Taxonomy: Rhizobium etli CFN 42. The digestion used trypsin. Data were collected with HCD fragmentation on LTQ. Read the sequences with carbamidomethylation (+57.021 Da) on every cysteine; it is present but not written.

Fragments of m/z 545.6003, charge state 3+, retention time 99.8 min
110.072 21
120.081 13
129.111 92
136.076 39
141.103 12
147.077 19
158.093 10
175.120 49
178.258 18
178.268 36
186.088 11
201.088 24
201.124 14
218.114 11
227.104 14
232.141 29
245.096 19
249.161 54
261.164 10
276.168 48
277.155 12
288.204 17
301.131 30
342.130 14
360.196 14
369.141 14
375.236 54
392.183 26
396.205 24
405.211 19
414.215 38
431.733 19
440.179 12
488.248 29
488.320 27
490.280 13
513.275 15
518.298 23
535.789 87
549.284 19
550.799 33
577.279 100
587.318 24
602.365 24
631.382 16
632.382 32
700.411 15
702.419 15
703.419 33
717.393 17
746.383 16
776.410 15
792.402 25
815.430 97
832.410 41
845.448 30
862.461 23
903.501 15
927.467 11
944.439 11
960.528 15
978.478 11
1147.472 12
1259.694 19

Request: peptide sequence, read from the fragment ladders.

Precursor at m/z 545.6003 and 3+, hence neutral mass 1633.779 Da.

y ions, from the C-terminus, starting at water plus a proton (19.018):
y1 175.120: +156.102 = R
y2 288.204: +113.084 = L/I
y3 375.236: +87.032 = S
y4 488.320: +113.084 = L/I
y5 602.365: +114.045 = N
y6 717.393: +115.028 = D
MH+ - last y ion: 917.39 = an unresolved gap

Beginning at a proton (1.007), read the b ions from the N-terminus:
b2 301.131: +300.124 = a mass that would fit H + Y, or N + W
b3 414.215: +113.084 = L/I
b4 577.279: +163.064 = Y
b? 1147.472: +570.193 = an unresolved gap

The complement of y 717.393 lies 341.12 from b 577.279: an unresolved gap

These singly charged ions give only part of the sequence: (300.124 Da)LY(341.12 Da)DNLSLR. L stands for leucine or isoleucine, which have the same mass.

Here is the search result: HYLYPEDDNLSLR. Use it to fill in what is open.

300.124 Da is HY, whose residues add up to 300.122.
341.12 Da is PED, whose residues add up to 341.122.
The whole peptide comes to 1633.774 Da, against 1633.779 measured.

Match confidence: near certain
Ions assigned: 110.072 (imm. H); 136.076 (imm. Y); 158.093 (y1-17); 175.120 (y1); 288.204 (y2); 301.131 (b2); 342.130 (internal PED); 375.236 (y3); 396.205 (b3-18); 414.215 (b3); 488.320 (y4); 549.284 (a4); 577.279 (b4); 602.365 (y5); 717.393 (y6); 944.439 (y8-17); 1147.472 (b9)